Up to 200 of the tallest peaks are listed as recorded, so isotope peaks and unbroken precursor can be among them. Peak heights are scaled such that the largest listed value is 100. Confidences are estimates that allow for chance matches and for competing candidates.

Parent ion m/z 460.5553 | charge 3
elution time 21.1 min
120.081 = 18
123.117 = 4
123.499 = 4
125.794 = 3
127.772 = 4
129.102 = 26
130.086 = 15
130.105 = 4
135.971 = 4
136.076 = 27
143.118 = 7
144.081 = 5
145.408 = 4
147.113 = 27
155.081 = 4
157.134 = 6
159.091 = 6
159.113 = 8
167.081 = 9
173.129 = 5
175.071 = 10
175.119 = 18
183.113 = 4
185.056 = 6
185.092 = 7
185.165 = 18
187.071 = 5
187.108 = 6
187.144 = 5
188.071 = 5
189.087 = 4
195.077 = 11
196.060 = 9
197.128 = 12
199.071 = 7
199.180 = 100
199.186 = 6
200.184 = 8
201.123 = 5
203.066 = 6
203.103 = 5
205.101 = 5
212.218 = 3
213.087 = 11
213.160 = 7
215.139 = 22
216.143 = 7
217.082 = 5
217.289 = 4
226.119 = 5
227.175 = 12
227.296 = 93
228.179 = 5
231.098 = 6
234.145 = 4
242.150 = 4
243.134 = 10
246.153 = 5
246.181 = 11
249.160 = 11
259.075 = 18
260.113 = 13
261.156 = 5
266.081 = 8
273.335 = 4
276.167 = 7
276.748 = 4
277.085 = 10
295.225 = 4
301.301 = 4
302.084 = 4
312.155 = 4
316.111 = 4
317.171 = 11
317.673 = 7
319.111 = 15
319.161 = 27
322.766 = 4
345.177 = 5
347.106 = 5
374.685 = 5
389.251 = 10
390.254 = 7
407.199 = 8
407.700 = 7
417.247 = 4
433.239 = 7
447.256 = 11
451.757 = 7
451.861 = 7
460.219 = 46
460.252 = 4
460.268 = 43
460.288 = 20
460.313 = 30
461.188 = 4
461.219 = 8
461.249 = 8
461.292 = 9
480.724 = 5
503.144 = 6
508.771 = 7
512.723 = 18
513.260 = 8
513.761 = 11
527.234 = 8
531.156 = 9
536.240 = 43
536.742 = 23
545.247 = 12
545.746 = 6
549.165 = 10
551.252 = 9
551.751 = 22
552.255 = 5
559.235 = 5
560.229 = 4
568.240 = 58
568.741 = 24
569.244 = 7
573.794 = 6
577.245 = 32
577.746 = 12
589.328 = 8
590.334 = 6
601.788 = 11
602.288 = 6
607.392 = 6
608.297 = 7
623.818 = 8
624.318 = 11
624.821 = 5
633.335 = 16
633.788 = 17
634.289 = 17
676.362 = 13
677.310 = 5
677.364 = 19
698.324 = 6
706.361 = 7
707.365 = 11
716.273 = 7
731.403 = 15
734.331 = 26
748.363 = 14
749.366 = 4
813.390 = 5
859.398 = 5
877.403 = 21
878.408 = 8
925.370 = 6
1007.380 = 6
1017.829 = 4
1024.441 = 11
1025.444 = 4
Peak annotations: y1-H2O at 129.102, y1-NH3 at 130.086, y1-H2O 13C at 130.105, y1 at 147.113, imm(W) at 159.091, a2 at 199.180, a2 13C at 200.184, b2 at 227.175, b2 13C at 228.179, y5 2+ at 317.171, y5 2+ 13C at 317.673, y3 at 319.161, y6 2+ at 374.685, y4 at 447.256, y8-CH4SO 2+ at 480.724, y8 2+ at 512.723, y9-CH4SO 2+ at 545.247, y9-CH4SO 2+ 13C at 545.746, b9-NH3 2+ at 551.252, y9-H2O 2+ at 568.240, y9-H2O 2+ 13C at 568.741, y9-H2O 2+ 13C2 at 569.244, y9 2+ at 577.245, y9 2+ 13C at 577.746, y10-CH4SO 2+ at 601.788, y10-CH4SO 2+ 13C at 602.288, y5 at 633.335, y10 2+ at 633.788, y10 2+ 13C at 634.289, y6 at 748.363, y6 13C at 749.366, y7-H2O at 859.398, y7 at 877.403, y7 13C at 878.408, y8 at 1024.441, y8 13C at 1025.444
ID: LIEM(ox)EDWKGDK, very strong
Modifications: oxidation on M4
Error: +0.1 ppm
Cleavages seen: 9 of 10
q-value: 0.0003
Source protein: Fibrinogen beta chain (FGB, P02675)
Position in protein: 341-351
Termini: one end was not made by the enzyme

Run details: Species: Homo sapiens. Protease used: trypsin. Spectra were recorded on Orbitrap Exploris 480 using HCD fragmentation.